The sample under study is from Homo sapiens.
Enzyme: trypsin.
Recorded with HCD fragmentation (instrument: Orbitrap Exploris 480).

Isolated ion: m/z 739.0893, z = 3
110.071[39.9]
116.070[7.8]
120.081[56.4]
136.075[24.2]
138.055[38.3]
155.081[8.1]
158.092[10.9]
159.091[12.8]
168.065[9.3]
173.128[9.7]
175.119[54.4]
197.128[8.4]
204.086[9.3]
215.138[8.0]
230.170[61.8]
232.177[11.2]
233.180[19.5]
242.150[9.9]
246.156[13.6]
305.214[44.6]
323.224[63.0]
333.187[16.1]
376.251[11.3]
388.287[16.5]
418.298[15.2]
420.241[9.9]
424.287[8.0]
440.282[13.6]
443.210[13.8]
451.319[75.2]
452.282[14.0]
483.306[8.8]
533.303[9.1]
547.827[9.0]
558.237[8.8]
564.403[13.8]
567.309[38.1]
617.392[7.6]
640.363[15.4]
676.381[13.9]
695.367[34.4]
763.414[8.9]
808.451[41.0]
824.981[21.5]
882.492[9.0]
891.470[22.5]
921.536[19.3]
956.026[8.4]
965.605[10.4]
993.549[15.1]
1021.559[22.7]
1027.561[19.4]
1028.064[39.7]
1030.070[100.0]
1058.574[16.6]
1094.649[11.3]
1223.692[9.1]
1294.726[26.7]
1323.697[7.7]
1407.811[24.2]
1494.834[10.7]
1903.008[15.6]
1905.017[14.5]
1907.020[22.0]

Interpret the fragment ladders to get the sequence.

The precursor is at m/z 739.0893, its charge is 3+, and its neutral mass is 2214.246 Da.

y ions in order from the C-terminus, measured from water plus a proton (19.018):
y1 175.119: +156.101 = R
y2 246.156: +71.037 = A
y3 333.187: +87.031 = S
y5 533.303: +200.116 = a gap (could be L/I + S, or T + V, in either order)
y6 965.605: +432.302 = K(+304.21)
y7 1094.649: +129.044 = E
y8 1223.692: +129.043 = E
y9 1294.726: +71.034 = A
y10 1407.811: +113.085 = L/I
Remaining mass between the last y ion and MH+: 807.44 = an unresolved gap

b series, N-terminal end first, starting from the mass of a proton (1.007):
b1 452.282: +451.275 = F with the terminal +304.21
b2 567.309: +115.027 = D
b3 695.367: +128.058 = Q
b4 808.451: +113.084 = L/I
b5 921.536: +113.085 = L/I

These singly charged ions give only part of the sequence: [TMTpro]-FDQLLAEEK[TMTpro](200.116 Da)SAR. Each L may be isoleucine.

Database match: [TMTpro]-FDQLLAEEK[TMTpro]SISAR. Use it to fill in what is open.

The gap of 200.116 is SI, calculated 200.116.
Whole peptide: calculated 2214.251 Da, measured 2214.246.

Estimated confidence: almost certain
Fragment annotation:
  175.119 y1
  246.156 y2
  333.187 y3
  533.303 y5
  965.605 y6
  483.306 y6(2+)
  1094.649 y7
  547.827 y7(2+)
  1223.692 y8
  1294.726 y9
  1407.811 y10
  824.981 y12(2+)
  882.492 y13(2+)
  452.282 b1
  567.309 b2
  695.367 b3
  808.451 b4
  921.536 b5
  158.092 y1-NH3
  424.287 a1
  443.210 internal-LAEE
  120.081 imm F
  305.214 intact tag